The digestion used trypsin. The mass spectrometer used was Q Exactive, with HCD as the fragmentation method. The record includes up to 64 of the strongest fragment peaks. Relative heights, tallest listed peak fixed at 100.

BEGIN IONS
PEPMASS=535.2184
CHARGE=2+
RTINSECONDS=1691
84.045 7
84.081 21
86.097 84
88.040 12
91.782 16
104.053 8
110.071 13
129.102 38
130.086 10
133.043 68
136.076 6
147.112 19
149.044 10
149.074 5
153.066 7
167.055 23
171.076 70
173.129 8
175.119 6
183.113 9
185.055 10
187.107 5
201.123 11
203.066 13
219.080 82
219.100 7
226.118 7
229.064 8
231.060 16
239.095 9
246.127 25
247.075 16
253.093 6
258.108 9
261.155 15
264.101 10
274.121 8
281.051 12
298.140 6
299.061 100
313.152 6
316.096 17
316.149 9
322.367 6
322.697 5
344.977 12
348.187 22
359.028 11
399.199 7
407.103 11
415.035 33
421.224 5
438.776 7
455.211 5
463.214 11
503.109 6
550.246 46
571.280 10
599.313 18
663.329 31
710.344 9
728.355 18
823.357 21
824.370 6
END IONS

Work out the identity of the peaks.
147.112: y1, 261.155: y2, 348.187: y3, 463.214: y4, 550.246: y5, 663.329: y6, 823.357: y7, 247.075: b2, 407.103: b3, 129.102: y1-H2O, 130.086: y1-NH3, 229.064: b2-H2O, 88.040: a1, 219.080: a2, 298.140: int. LSD-H2O, 316.149: int. LSD, 84.081: imm(K-NH3), 86.097: imm(L/I), 104.053: imm(M), 133.043: imm(C(cam))

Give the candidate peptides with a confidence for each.
DMC(cam)LSDSNK (high)